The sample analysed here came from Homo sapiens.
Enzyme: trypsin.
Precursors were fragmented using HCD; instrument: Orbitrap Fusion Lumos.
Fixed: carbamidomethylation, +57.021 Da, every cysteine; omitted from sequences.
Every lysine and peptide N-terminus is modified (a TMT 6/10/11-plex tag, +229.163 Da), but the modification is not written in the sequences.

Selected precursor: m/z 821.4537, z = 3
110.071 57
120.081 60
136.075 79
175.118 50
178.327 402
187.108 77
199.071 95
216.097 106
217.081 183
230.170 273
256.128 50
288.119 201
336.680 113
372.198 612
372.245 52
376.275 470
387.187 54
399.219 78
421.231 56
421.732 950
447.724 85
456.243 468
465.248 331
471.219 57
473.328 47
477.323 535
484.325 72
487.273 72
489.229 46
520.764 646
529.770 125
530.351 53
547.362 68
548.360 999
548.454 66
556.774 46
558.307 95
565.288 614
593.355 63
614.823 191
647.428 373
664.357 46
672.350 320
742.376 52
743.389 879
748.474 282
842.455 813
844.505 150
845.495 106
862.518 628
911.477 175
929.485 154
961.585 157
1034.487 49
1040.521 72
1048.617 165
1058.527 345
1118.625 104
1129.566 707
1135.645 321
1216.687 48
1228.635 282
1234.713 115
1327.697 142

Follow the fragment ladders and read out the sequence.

Precursor record: m/z 821.4537 | charge 3+ | neutral mass 2461.339 Da.

y ladder as read from the C-terminus, with water plus a proton (19.018) as the base:
y1 376.275: +357.257 = K(+229.16)
y2 477.323: +101.048 = T
y3 548.360: +71.037 = A
y4 647.428: +99.068 = V
y5 748.474: +101.046 = T
y6 862.518: +114.044 = N
y7 961.585: +99.067 = V
y8 1048.617: +87.032 = S
y9 1135.645: +87.028 = S
y10 1234.713: +99.068 = V
Going from the last y ion to the whole peptide (MH+): 1227.63 = a gap, not read here

b series, read from the N-terminus, starting from a proton (1.007):
b2 487.273: +486.266 = a mass that would fit A + W, or C(+57.02) + P, or E + Q, after taking off the terminal +229.16
b3 558.307: +71.034 = A
b4 672.350: +114.043 = N
b5 743.389: +71.039 = A
b6 842.455: +99.066 = V
b7 929.485: +87.030 = S
b8 1058.527: +129.042 = E
b9 1129.566: +71.039 = A
b10 1228.635: +99.069 = V
b11 1327.697: +99.062 = V

Together the steps give [486.266]ANAVSEAVVSSVNTVATK, with each open stretch written as its mass.

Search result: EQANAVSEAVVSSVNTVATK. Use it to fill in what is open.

486.266 = [TMT6plex]-EQ (calculated 486.264)
The whole peptide comes to 2461.343 Da, against 2461.339 measured.

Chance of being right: 99%
Labelled peaks: internal VS (187.108), internal SE-H2O (199.071), internal NT (216.097), internal SE (217.081), tag ion (230.170), internal SEA (288.119), y1 (376.275), internal AVSE (387.187), y2 (477.323), b2 (487.273), y3-H2O (530.351), y3 (548.360), b3 (558.307), y4 (647.428), b4 (672.350), b5 (743.389), y5 (748.474), b6 (842.455), y6-H2O (844.505), y6-NH3 (845.495), y6 (862.518), b7-H2O (911.477), b7 (929.485), y7 (961.585), b8-H2O (1040.521), y8 (1048.617), b8 (1058.527), y9-NH3 (1118.625), b9 (1129.566), y9 (1135.645), b10 (1228.635), y10 (1234.713), b11 (1327.697)